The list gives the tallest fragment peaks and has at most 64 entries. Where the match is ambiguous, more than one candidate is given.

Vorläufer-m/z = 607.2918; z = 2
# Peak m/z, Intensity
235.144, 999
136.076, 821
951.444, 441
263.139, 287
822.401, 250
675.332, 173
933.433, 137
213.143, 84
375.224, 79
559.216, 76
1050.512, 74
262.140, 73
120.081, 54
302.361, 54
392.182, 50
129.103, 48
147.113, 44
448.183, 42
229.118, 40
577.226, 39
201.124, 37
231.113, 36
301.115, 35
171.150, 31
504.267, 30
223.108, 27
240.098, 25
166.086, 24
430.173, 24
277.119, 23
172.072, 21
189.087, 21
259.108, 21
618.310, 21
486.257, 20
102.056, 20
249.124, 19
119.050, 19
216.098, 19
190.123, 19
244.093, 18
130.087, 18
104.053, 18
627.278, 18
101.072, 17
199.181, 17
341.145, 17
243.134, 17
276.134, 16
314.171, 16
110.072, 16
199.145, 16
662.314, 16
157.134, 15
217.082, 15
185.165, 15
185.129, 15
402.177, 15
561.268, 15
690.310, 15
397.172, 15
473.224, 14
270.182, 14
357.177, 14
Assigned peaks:
immonium E	102.056
immonium F	120.081
y1-H2O	129.103
y1-NH3	130.087
immonium Y	136.076
y1	147.113
int GN	172.072
int VE-CO	201.124
int NE-CO	216.098
int VE	229.118
a2	235.144
int EI	243.134
int NE	244.093
int EF-CO	249.124
int EF-H2O	259.108
y2	262.140
b2	263.139
int EF	277.119
int GNE	301.115
int NEI	357.177
y3	375.224
b3	392.182
int EFGN	448.183
y4-H2O	486.257
y4	504.267
y5	618.310
y6	675.332
y7	822.401
y8-H2O	933.433
y8	951.444
y9	1050.512
Ranked matches:
  YVEFGNEIDK | 99%
Modified residues: none; Cleavages seen: 9 of 9; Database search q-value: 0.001; Neutral mass: 1212.569 Da

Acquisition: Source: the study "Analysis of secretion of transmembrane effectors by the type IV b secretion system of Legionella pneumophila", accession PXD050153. Sample organism: Legionella pneumophila. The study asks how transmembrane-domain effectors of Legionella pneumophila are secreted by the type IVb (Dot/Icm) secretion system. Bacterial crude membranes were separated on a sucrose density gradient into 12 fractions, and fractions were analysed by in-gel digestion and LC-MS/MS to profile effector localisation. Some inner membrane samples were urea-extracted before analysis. The sample was digested using trypsin. Data were collected with HCD fragmentation on Q Exactive.